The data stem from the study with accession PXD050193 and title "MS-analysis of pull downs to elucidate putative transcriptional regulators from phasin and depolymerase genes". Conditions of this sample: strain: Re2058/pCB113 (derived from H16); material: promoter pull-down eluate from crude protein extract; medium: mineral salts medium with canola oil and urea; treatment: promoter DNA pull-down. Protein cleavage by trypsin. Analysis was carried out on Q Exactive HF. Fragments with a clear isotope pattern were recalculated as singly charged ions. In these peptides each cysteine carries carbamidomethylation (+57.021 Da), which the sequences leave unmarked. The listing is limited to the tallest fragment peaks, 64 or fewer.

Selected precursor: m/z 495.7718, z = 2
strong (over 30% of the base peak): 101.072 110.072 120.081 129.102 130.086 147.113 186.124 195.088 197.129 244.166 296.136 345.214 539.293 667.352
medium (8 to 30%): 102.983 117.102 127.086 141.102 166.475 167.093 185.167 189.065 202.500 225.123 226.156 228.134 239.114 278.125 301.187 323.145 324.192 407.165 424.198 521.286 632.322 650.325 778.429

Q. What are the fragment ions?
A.
m/z 147.113: y1
m/z 244.166: y2
m/z 345.214: y3
m/z 539.293: y5
m/z 667.352: y6
m/z 225.123: b2
m/z 324.192: b3
m/z 129.102: y1-H2O
m/z 130.086: y1-NH3
m/z 226.156: y2-H2O
m/z 521.286: y5-H2O
m/z 650.325: y6-NH3
m/z 197.129: a2
m/z 167.093: int. GH-CO
m/z 195.088: int. GH
m/z 228.134: int. VQ
m/z 239.114: int. HT
m/z 278.125: int. GHT-H2O
m/z 296.136: int. GHT
m/z 323.145: int. QGH
m/z 101.072: Q immonium
m/z 110.072: H immonium

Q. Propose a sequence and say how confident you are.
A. [Gln->pyro-Glu]-QLVQGHTPK
Est. probability: 99%